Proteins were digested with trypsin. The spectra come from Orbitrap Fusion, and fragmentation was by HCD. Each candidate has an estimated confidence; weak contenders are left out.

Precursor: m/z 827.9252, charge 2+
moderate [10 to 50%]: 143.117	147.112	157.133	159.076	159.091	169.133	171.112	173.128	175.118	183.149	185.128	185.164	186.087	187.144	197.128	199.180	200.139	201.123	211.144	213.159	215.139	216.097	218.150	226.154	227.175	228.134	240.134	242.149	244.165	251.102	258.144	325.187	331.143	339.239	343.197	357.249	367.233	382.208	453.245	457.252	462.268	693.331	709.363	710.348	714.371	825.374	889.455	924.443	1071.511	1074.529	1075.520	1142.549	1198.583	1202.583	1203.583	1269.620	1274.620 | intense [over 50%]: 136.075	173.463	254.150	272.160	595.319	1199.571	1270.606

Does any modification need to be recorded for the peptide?
Yes, as follows: deamidation on N11.

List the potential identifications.
IGTIAGAFVDN[+0.9840]GYVTR (confident)

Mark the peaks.
immonium Y at 136.08; a(2) at 143.12; internal IA-CO at 157.13; internal GT at 159.08; b(2) at 171.11; internal VT-CO at 173.13; y(1) at 175.12; internal IA at 185.13; internal TI-CO at 187.14; internal TI-H2O at 197.13; internal VT at 201.12; internal TI at 215.14; internal IAG at 242.15; a(3) at 244.17; b(3)-H2O at 254.15; b(3) at 272.16; internal GTIA at 343.20; b(4)-H2O at 367.23; y(5) at 595.32; y(6) at 710.35; y(7) at 825.37; y(8) at 924.44; y(9) at 1071.51; y(10) at 1142.55; y(11) at 1199.57; y(12) at 1270.61

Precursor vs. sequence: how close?
Compared with the calculated m/z (827.9254), the error amounts to -0.2 ppm.

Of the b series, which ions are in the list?
b2 and b3.

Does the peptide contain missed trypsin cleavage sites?
No missed cleavages.

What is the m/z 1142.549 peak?
m/z 1142.549, ion y(10), the last 10 residues (AFVDNGYVTR), charge 1+.